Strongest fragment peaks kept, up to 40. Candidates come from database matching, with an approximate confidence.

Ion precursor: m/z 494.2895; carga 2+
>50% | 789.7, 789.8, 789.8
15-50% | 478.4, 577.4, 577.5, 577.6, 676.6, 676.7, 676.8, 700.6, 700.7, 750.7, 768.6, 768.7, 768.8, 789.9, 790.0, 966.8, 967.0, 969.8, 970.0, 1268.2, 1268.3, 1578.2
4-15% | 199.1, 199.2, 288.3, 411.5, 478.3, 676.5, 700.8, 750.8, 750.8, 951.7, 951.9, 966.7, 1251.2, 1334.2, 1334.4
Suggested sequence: VVIVVSDEK - 0.80
Neutral mass: 986.564 Da
Annotation:
- 478.4: y4
- 577.5: y5
- 676.7: y6
- 789.8: y7
- 411.5: b4

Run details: The study covers Mycoplasmoides genitalium G37 and Mycoplasma mycoides subsp. capri str. GM12. Recorded for this sample: strain: JCVI-Syn3A; material: membrane-enriched cell fraction; genotype: synthetic minimal genome; medium: SP4 medium with 3 mg/mL maltose; time: stationary phase; extract: trypsin/Lys-C digest, C18 cleanup. Digestion: trypsin. Instrument for these spectra: LTQ Orbitrap Velos Pro. Expect fragment mass errors of up to 0.5 m/z.